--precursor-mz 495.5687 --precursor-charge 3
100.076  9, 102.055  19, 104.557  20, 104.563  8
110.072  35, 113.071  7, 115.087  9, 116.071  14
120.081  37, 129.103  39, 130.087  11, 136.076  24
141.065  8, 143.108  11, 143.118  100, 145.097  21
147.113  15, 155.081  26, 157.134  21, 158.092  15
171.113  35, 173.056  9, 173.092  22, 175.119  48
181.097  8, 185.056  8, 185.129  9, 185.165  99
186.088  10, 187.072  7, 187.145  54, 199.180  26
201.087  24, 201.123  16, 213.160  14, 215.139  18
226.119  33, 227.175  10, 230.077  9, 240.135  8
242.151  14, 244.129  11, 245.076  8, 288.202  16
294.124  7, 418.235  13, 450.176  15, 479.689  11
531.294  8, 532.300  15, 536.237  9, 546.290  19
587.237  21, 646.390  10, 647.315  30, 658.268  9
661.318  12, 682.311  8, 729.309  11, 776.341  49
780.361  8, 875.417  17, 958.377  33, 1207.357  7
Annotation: 110.072 imm. H, 143.118 a2, 158.092 y1-NH3, 171.113 b2, 175.119 y1, 226.119 internal-ATA-H2O, 230.077 internal-GGD, 242.151 b3, 244.129 internal-ATA, 294.124 y4^2+, 450.176 y3, 479.689 y9^2+, 536.237 y10^2+, 587.237 y4, 658.268 y5, 729.309 y6, 958.377 y9
Sequences that fit:
1) GIATALGGDAAHC[Carbamidomethyl]DR [0.99]
Modifications: carbamidomethylation on C13
Molecular formula: C59H97N21O22S
Theoretical neutral mass: 1483.6838 Da
Intensity explained: 32%
Backbone bonds with an ion: 9 of 14
From protein: Glycine--tRNA ligase beta subunit (glyS, A0A0H3LQ89)
Location: 389-403
Species: Bordetella bronchiseptica
Order not fixed by the main ion series: G1-I2, T4-A5, G7-D9, C13-D14

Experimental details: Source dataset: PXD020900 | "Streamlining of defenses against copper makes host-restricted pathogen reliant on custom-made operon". Sampled organism(s): Bordetella bronchiseptica. French press lysis; ultracentrifugation into soluble and insoluble fractions; short SDS-PAGE stacking, one gel slice per sample, in-gel trypsin digestion; nanoLC C18 500 mm, 170 min gradient; Q Exactive HCD top-15 DDA. The enzyme used for digestion was trypsin. Analysis was carried out on Q Exactive.